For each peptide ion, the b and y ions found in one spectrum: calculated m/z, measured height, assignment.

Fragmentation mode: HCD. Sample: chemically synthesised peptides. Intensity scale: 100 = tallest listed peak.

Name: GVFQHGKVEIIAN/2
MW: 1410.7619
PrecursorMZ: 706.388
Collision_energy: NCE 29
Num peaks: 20
133.061 39 y1
157.097 9 b2
204.098 48 y2
304.166 9 b3
317.182 14 y3
427.238 8 b8 2+
490.780 9 y9 2+
491.759 43 b9 2+
548.301 100 b10 2+
569.283 12 b5
604.843 40 b11 2+
628.343 5 y11 2+
640.362 23 b12 2+
754.399 14 b7
843.493 14 y8
853.468 10 b8
980.552 15 y9
982.510 29 b9
1095.595 51 b10
1208.679 18 b11

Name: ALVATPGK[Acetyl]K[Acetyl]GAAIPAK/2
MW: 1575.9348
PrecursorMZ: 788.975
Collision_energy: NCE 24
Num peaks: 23
185.128 10 b2
284.197 14 b3
315.203 51 y3
355.234 11 b4
428.287 12 y4
456.282 23 b5
499.324 2 y5
561.338 57 y11 2+
611.861 22 y12 2+
627.382 6 y7
647.380 5 y13 2+
696.914 6 y14 2+
780.461 14 b8
797.488 5 y8
950.567 3 b9
1024.615 5 y10
1078.625 3 b11
1121.668 100 y11
1149.663 4 b12
1222.715 18 y12
1262.747 19 b13
1293.753 11 y13
1392.821 1 y14

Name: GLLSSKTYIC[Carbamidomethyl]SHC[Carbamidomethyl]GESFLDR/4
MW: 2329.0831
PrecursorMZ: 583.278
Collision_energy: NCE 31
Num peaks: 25
171.113 45 b2
175.119 31 y1
284.197 2 b3
290.146 10 y2
403.230 14 y3
550.298 4 y4
560.746 14 y9 2+
604.262 10 y10 2+
624.950 14 y15 3+
637.330 23 y5
653.961 22 y16 3+
682.972 65 y17 3+
684.277 63 y11 2+
720.666 88 y18 3+
740.819 42 y12 2+
822.351 43 y13 2+
823.394 36 y7
872.875 100 y14 2+
936.922 14 y15 2+
980.438 18 y16 2+
983.425 35 y8
1023.954 5 y17 2+
1120.484 4 y9
1207.516 11 y10
1367.547 10 y11

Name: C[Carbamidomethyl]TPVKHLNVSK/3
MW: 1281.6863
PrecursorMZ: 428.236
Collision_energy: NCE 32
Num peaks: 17
147.113 35 y1
234.145 56 y2
262.086 35 b2
280.674 2 y5 2+
333.213 12 y3
349.203 20 y6 2+
362.184 2 b6 2+
413.251 19 y7 2+
447.256 40 y4
462.785 21 y8 2+
475.747 5 b8 2+
511.311 100 y9 2+
560.340 38 y5
561.835 9 y10 2+
697.399 73 y6
825.494 53 y7
924.562 14 y8

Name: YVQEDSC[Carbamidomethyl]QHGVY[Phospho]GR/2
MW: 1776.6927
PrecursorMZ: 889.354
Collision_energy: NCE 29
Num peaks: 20
232.140 32 y2
263.139 15 b2
391.198 27 b3
475.170 50 y3
520.240 9 b4
572.224 30 y9 2+
629.737 23 y10 2+
631.260 100 y5
635.267 8 b5
694.258 34 y11 2+
758.288 58 y12 2+
768.319 70 y6
807.822 43 y13 2+
1010.388 10 b8
1056.408 10 y8
1143.440 68 y9
1147.447 45 b9
1258.467 44 y10
1303.537 25 b11
1387.510 12 y11

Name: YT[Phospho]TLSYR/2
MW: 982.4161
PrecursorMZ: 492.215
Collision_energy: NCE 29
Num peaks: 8
175.119 13 y1
269.653 3 y4 2+
338.182 9 y2
345.085 6 b2
425.214 63 y3
538.298 64 y4
639.346 100 y5
820.360 2 y6

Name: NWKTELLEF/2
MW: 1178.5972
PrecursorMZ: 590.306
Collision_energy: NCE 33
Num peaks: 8
166.086 100 y1
295.129 8 y2
301.130 13 b2
659.315 19 b5
772.399 50 b6
879.482 20 y7
885.483 30 b7
1014.525 9 b8

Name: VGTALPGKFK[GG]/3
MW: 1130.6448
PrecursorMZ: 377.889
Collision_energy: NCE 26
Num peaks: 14
131.081 1 y1 2+
157.097 12 b2
258.145 6 b3
261.156 4 y1
329.182 13 b4
345.700 64 y5 2+
402.242 7 y6 2+
408.224 11 y2
442.266 5 b5
536.319 13 y3
593.341 16 y4
690.393 100 y5
803.477 5 y6
874.515 1 y7

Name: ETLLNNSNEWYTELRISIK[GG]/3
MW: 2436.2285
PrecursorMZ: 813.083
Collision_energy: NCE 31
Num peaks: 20
231.098 30 b2
261.156 100 y1
344.182 25 b3
374.240 31 y2
457.266 8 b4
461.272 18 y3
574.356 11 y4
730.457 26 y5
772.384 4 b7
776.412 6 y11 2+
843.541 38 y6
876.949 6 y13 2+
933.971 9 y14 2+
972.584 32 y7
990.992 14 y15 2+
1015.469 13 b9
1047.534 11 y16 2+
1073.631 71 y8
1236.695 50 y9
1422.774 16 y10